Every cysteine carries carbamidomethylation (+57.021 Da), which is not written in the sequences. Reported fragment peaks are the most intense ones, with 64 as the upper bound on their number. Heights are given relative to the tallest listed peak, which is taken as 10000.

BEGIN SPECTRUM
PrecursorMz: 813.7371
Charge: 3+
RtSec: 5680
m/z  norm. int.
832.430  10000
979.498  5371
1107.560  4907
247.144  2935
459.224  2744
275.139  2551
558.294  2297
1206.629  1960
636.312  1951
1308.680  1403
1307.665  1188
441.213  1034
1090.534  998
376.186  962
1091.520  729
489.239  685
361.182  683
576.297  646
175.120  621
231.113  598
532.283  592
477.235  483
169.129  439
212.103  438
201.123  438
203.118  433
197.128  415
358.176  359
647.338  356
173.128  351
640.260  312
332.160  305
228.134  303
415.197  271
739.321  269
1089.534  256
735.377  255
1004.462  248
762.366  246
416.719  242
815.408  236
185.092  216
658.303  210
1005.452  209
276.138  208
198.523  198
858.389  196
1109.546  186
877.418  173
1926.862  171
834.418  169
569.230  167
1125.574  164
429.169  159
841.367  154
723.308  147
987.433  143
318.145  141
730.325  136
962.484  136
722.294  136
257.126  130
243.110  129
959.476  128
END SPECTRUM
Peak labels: 175.120 is y1 +R; 361.182 is y3 +GE; 489.239 is y4 +Q; 636.312 is y5 +F; 735.377 is y6 +V; 832.430 is y7 +P; 416.719 is y7++; 979.498 is y8 +F; 1107.560 is y9 +Q; 1206.629 is y10 +V; 1307.665 is y11 +T; 275.139 is b2 +[Delta:H(2)C(2)]-TF; 376.186 is b3 +T; 477.235 is b4 +T; 576.297 is b5 +V; 647.338 is b6 +A; 762.366 is b7 +D; 1004.462 is b9 +NQ; 815.408 is y7-NH3; 962.484 is y8-NH3; 1089.534 is y9-H2O; 1090.534 is y9-NH3; 257.126 is b2-H2O; 358.176 is b3-H2O; 459.224 is b4-H2O; 558.294 is b5-H2O; 858.389 is b8-H2O; 987.433 is b9-NH3; 247.144 is a2; 173.128 is int. TV-CO; 197.128 is int. PV; 201.123 is int. TV; 228.134 is int. VQ; 243.110 is int. NQ; 429.169 is int. ADNQ; 1308.680 is y11 13C
Candidate: [Delta:H(2)C(2)]-TFTTVADNQQTVQFPVFQGER
Match confidence: strong
PTMs: an acetaldehyde adduct on the N-terminus | Error: +1.2 ppm | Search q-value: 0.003 | Protein's organism: Sordaria macrospora | Neutral mass: 2438.189 Da | Order not shown by the fragments: T1-F2, N8-Q9, G19-E20

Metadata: organism=Sordaria macrospora. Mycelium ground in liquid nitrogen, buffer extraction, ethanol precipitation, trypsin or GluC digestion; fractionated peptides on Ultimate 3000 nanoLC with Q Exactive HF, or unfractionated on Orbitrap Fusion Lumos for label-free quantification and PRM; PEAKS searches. The sample: strain: R19027 (wild type); genotype: wild type; genome: PRJNA391581; material: mycelium; time: 7 days; medium: BMM liquid medium; method: trypsin digestion, pH 8. The digesting enzyme was trypsin.